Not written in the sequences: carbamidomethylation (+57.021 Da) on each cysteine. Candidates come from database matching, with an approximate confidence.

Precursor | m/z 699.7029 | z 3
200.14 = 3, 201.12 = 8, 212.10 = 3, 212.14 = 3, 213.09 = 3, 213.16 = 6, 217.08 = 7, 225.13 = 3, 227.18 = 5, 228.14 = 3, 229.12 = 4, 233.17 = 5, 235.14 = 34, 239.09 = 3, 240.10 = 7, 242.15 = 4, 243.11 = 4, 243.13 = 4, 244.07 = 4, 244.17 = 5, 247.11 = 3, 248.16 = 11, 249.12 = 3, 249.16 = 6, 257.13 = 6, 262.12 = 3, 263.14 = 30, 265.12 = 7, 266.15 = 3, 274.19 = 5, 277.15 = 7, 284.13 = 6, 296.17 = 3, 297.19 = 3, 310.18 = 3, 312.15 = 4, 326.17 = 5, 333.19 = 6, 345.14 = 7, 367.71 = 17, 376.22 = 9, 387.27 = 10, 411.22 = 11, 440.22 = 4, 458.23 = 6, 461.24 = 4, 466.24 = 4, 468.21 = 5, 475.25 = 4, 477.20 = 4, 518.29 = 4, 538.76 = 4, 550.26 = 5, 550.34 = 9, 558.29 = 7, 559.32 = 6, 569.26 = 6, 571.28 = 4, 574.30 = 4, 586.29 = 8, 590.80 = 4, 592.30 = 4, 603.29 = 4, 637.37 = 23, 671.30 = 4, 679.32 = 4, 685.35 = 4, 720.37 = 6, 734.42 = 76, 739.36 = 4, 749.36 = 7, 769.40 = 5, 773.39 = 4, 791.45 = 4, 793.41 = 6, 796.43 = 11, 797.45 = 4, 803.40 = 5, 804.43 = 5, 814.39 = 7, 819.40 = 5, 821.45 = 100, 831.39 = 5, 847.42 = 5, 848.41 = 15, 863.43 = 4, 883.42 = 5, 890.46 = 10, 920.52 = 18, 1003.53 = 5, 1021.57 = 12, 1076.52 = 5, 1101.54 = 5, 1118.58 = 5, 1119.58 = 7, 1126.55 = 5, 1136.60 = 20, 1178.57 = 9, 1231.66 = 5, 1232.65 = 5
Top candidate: VYLSEQQLDTVSPSYIVR (secure, 99%)
PTMs: none | Calculated mass: 2096.0790 Da | Error: +3.8 ppm | Explained intensity: 62% | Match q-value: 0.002 | Source protein: Arylphorin (LOC113516268, Q24995) | Position in protein: 486-503 | Cleavage: one end was not made by the enzyme
Assignments: y2 at 274.19, y3 at 387.27, y4 at 550.34, y5 at 637.37, y6 at 734.42, y6++ at 367.71, y7 at 821.45, y7++ at 411.22, y8 at 920.52, y9 at 1021.57, y10 at 1136.60, b2 at 263.14, b3 at 376.22, b5 at 592.30, b6 at 720.37, b7 at 848.41, b9 at 1076.52, y5-H2O++ at 310.18, y7-NH3 at 804.43, y10-H2O at 1118.58, y10-NH3 at 1119.58, y11-H2O at 1231.66, y11-NH3 at 1232.65, b7-NH3 at 831.39, a2 at 235.14, int(LS) at 201.12, int(IV) at 213.16, int(SE) at 217.08, int(LD) at 229.12, int(QL) at 242.15, int(YL-CO) at 249.16, int(QQ) at 257.13, int(YL) at 277.15, int(SEQ) at 345.14, int(LSEQ) at 458.23, int(PSYI) at 461.24

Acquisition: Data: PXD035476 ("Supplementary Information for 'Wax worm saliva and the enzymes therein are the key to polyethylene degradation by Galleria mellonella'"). Sample species: Galleria mellonella. The study asks whether wax worm (Galleria mellonella larva) saliva and its enzymes oxidize and depolymerize polyethylene. Saliva proteins were profiled by shotgun proteomics, and fractions from size exclusion and ion exchange chromatography were analysed to narrow down candidate oxidases. Conditions of this sample: material: saliva; time: larva; medium: beeswax. Proteins were proteolysed with trypsin. Spectrometer: Q Exactive HF.